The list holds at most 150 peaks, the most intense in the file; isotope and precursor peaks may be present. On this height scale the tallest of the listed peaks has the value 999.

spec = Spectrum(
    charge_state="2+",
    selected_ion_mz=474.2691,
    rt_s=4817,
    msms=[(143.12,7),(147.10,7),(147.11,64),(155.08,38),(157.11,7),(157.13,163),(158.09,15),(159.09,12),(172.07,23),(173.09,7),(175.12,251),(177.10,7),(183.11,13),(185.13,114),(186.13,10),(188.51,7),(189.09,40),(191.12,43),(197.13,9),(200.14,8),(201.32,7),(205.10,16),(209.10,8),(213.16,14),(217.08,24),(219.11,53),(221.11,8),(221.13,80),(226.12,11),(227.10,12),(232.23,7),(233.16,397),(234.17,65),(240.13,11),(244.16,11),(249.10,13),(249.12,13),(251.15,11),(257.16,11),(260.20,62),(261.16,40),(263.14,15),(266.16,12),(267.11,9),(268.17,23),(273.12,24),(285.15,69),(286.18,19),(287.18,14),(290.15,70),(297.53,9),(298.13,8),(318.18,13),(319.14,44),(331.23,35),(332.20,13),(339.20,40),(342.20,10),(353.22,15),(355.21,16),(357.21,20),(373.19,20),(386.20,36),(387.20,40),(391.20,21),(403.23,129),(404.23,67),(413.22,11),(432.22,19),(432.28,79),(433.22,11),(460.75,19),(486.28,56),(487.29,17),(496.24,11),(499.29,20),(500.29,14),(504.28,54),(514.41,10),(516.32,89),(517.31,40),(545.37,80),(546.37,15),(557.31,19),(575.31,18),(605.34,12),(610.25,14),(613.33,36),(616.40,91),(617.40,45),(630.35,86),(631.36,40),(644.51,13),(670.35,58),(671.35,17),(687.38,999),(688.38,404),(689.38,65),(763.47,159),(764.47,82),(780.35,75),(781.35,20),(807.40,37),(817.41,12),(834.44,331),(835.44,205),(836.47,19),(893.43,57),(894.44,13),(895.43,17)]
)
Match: LFGNILDR (prob. 0.99)
Elemental formula: C43H70N12O12
Calculated mass: 946.5236 Da
Precursor error: +0.0 ppm
Matched intensity: 61%
Cleavages seen: 7 of 7
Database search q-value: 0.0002
From protein: DNA (cytosine-5)-methyltransferase 1 (Dnmt1, Q9Z330)
Protein's organism: Rattus norvegicus
Measured neutral mass: 946.524 Da
Identified fragments: 175.12 y1 | 290.15 y2 | 403.23 y3 | 516.32 y4 | 630.35 y5 | 687.38 y6 | 834.44 y7 | 261.16 b2 | 318.18 b3 | 432.22 b4 | 157.11 y1-H2O | 158.09 y1-NH3 | 273.12 y2-NH3 | 386.20 y3-NH3 | 613.33 y5-NH3 | 670.35 y6-NH3 | 817.41 y7-NH3 | 233.16 a2 | 404.23 a4 | 172.07 int. GN | 177.10 int. FG-CO | 205.10 int. FG | 285.15 int. GNI | 319.14 int. FGN | 342.20 int. ILD | 234.17 a2 M+1 | 517.31 y4 M+1 | 631.36 y5 M+1 | 671.35 y6-NH3 M+1 | 688.38 y6 M+1 | 689.38 y6 M+2 | 835.44 y7 M+1
Likely interfering peptide: IAFAITAIK (2+, m/z 474.30): 147.11 y1 | 185.13 b2 | 260.20 y2 | 331.23 y3 | 332.20 b3 | 432.28 y4 | 545.37 y5 | 616.40 y6 | 763.47 y7

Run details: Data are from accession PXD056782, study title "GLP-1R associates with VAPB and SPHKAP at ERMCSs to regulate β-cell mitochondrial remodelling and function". The biological material was derived from Rattus norvegicus. Conditions of this sample: material: beta cell line (insulinoma cells); extract: anti-FLAG co-immunoprecipitate, on-bead tryptic digest. Proteins were proteolysed with trypsin. Setup: Q Exactive, HCD.